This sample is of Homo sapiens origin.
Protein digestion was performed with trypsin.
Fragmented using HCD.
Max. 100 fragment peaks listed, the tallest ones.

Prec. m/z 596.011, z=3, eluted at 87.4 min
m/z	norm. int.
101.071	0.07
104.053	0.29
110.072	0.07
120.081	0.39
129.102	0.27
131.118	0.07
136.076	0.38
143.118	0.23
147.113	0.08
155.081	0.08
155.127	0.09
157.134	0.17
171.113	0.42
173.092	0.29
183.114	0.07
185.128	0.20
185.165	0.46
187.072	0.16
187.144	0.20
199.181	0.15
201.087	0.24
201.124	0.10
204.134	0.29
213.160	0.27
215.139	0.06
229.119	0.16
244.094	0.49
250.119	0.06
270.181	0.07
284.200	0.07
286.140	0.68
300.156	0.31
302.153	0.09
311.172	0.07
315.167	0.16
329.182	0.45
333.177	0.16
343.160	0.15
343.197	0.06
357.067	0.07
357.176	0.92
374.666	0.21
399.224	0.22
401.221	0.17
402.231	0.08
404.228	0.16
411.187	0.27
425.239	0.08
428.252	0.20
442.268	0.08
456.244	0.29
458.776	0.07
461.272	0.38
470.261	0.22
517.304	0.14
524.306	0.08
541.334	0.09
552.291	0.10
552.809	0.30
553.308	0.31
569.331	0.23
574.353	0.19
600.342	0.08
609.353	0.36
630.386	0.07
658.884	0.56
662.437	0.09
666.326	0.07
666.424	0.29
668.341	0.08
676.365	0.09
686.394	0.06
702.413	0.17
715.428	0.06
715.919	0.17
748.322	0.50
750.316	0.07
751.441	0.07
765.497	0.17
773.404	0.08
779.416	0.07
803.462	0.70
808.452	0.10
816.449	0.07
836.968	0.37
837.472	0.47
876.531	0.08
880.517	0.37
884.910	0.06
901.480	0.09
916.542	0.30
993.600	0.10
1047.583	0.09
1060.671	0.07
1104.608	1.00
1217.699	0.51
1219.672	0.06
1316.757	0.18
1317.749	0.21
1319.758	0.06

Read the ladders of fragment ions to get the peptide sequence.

Precursor record: m/z 596.011 | charge 3+ | neutral mass 1785.011 Da.

y series, read from the C-terminus, starting from water plus a proton (19.018):
y1 147.113: +128.095 = K
y2 204.134: +57.021 = G
y3 333.177: +129.043 = E
y4 461.272: +128.095 = K
y5 574.353: +113.081 = L/I
y6 702.413: +128.060 = Q
y7 803.462: +101.049 = T
y8 916.542: +113.080 = L/I
y9 1047.583: +131.041 = M
y10 1104.608: +57.025 = G
y11 1217.699: +113.091 = L/I
y12 1316.757: +99.058 = V
Last y ion to whole peptide (MH+): 469.26 = a stretch of undetermined residues

b-ion ladder, read starting at the N-terminus, from a single proton (1.007):
b2 171.113: +170.106 = a gap that could be A + V, or G + L/I
b3 286.140: +115.027 = D
b4 357.176: +71.036 = A
b5 470.261: +113.085 = L/I
b6 569.331: +99.070 = V

That gives <gap 170.106>DALVLGMLTQLKEGK; these steps do not settle the rest. Mass does not tell L from I, so L stands for either.

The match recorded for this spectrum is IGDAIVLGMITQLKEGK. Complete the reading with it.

IG weighs 170.106, for the gap of 170.106.
Peptide mass: 1785.007 Da (calculated).

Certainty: 0.99
Marked peaks:
101.071	imm(Q)
104.053	imm(M)
129.102	y1-H2O
143.118	a2
147.113	y1
157.134	internal AI-CO
171.113	b2
185.128	internal AI
185.165	internal IV-CO
187.072	internal DA
187.144	internal IT-CO
204.134	y2
213.160	internal IV
215.139	internal IT
244.094	internal GDA
270.181	internal VLG
286.140	b3
300.156	internal DAI
302.153	internal LGM
315.167	y3-H2O
329.182	a4
333.177	y3
343.197	y6-NH3(2+)
357.176	b4
399.224	internal DAIV
401.221	internal VLGM
402.231	y7(2+)
428.252	internal LKEG
442.268	a5
458.776	y8(2+)
461.272	y4
470.261	b5
541.334	a6
552.809	y10(2+)
553.308	y10(2+) isotope
569.331	b6
574.353	y5
600.342	y11-H2O(2+)
609.353	y11(2+)
658.884	y12(2+)
702.413	y6
715.428	y13(2+)
803.462	y7
808.452	y15(2+)
836.968	y16(2+)
837.472	y16(2+) isotope
916.542	y8
1047.583	y9
1104.608	y10
1217.699	y11
1316.757	y12
1317.749	y12 isotope